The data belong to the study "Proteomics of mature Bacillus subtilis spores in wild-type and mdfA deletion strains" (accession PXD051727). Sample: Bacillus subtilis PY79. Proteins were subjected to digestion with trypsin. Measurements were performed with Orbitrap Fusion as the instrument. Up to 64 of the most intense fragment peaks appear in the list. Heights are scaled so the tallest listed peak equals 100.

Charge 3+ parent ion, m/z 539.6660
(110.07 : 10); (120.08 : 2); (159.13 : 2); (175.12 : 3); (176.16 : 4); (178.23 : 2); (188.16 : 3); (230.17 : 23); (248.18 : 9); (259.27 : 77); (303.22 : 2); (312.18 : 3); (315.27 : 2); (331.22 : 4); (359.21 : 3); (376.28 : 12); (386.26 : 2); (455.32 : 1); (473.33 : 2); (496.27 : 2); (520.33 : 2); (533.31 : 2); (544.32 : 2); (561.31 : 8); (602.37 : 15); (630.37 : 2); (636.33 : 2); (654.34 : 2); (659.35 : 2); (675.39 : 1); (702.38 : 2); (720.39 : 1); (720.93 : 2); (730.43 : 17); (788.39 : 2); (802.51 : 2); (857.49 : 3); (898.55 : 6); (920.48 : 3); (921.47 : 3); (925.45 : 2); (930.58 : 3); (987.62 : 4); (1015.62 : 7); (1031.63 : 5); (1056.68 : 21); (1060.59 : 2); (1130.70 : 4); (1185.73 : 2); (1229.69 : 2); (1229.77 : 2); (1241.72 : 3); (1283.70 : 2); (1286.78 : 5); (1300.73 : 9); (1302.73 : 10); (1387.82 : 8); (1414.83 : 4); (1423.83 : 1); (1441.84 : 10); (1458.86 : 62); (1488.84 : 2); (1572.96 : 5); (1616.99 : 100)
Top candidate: [TMT6plex]-TTEPK[TMT6plex]PEK[TMT6plex] (prob. 0.99)
Modifications: a TMT 6/10/11-plex tag on the N-terminus, a TMT 6/10/11-plex tag on K5 and a TMT 6/10/11-plex tag on K8
Formula: C64[13C]12H128N13[15N]3O21
Mass error: +0.5 ppm
Explained intensity: 40%
Bond coverage: 5 of 7
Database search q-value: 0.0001
Protein's organism: Bacillus subtilis
Fragment assignments:
precursor 1616.99
intact tag 230.17
y_5 1056.68
y_3 602.37
y_1 376.28
b_3 561.31
b_5 1015.62
y_7 1286.78
b_1 331.22
a_5 987.62
b_7 1241.72
y_6 1185.73
a_3 533.31
y_5-NH3²⁺ 520.33
a_1 303.22